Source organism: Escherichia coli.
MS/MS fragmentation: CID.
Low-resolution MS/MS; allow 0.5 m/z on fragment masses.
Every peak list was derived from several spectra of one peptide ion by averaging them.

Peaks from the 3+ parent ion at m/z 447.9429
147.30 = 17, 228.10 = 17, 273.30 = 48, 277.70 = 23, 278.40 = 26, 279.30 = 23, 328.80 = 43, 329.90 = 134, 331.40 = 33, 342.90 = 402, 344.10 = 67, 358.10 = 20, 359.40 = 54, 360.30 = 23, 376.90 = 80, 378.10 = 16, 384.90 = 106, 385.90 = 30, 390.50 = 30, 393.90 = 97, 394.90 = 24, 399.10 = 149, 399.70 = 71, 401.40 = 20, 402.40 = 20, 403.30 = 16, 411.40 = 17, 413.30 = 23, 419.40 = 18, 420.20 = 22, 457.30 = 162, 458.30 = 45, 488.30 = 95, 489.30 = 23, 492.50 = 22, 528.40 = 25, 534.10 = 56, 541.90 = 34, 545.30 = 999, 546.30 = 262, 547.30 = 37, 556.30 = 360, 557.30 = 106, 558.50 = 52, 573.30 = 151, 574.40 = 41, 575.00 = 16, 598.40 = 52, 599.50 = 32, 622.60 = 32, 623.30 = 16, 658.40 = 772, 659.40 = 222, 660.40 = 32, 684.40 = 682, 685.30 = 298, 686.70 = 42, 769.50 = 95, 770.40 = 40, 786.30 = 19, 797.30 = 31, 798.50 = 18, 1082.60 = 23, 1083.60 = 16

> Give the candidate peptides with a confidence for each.
VPLFVQIGEVIK
Probability: 99%

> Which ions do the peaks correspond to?
359.40 = y3; 488.30 = y4; 545.30 = y5; 273.30 = y5 2+; 658.40 = y6; 329.90 = y6 2+; 393.90 = y7 2+; 573.30 = y10 2+; 457.30 = b4; 556.30 = b5; 684.40 = b6; 342.90 = b6 2+; 399.10 = b7 2+; 492.50 = b9 2+; 1082.60 = b10; 541.90 = b10 2+; 598.40 = b11 2+; 384.90 = y7-H2O 2+; 769.50 = a7 or y7-NH3; 458.30 = b4 isotope; 489.30 = y4 isotope; 546.30 = y5 isotope; 557.30 = b5 isotope; 659.40 = y6 isotope; 685.30 = b6 isotope; 1083.60 = b10 isotope